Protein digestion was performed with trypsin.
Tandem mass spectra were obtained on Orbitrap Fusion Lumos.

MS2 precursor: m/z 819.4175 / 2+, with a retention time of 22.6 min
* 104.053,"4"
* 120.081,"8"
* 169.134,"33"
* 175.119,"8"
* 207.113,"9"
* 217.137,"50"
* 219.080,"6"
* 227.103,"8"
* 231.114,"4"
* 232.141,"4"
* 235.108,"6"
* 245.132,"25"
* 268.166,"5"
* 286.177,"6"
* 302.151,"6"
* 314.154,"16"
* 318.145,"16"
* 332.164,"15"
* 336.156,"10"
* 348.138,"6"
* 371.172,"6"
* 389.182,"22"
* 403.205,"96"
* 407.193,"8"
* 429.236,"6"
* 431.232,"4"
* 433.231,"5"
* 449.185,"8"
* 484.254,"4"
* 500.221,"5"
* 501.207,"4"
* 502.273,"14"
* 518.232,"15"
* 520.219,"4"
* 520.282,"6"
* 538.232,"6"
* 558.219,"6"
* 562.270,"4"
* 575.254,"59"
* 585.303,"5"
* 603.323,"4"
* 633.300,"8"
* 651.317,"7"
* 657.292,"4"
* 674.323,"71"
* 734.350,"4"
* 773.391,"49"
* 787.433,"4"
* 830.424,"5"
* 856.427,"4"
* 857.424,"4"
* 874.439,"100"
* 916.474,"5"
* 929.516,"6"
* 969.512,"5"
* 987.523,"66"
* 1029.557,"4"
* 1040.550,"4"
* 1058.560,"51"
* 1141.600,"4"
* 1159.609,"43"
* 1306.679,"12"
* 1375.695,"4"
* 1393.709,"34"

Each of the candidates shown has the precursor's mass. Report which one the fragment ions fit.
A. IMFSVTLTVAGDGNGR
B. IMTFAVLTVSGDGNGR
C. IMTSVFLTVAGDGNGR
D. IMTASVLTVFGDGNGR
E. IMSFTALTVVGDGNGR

Option E: IMSFTALTVVGDGNGR. Series b and y, matched ions: 8 for A, 7 for B, 8 for C, 8 for D and 16 for E.

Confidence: near certain
Assignments:
- M immonium, 104.05
- F immonium, 120.08
- y1, 175.12
- int SF-CO, 207.11
- a2, 217.14
- int MS, 219.08
- y2, 232.14
- int SF, 235.11
- b2, 245.13
- int TAL-H2O, 268.17
- int TAL, 286.18
- b3-H2O, 314.15
- int SFT-H2O, 318.15
- b3, 332.16
- int SFT, 336.16
- y4, 403.21
- int SFTA, 407.19
- y5-H2O, 500.22
- y5-NH3, 501.21
- y5, 518.23
- b5-H2O, 562.27
- y6, 575.25
- b6, 651.32
- y7-NH3, 657.29
- y7, 674.32
- y8, 773.39
- y9-H2O, 856.43
- y9-H2O M+1, 857.42
- y9, 874.44
- y10-H2O, 969.51
- y10, 987.52
- y11-H2O, 1040.55
- y11, 1058.56
- y12-H2O, 1141.60
- y12, 1159.61
- y13, 1306.68
- y14-H2O, 1375.70
- y14, 1393.71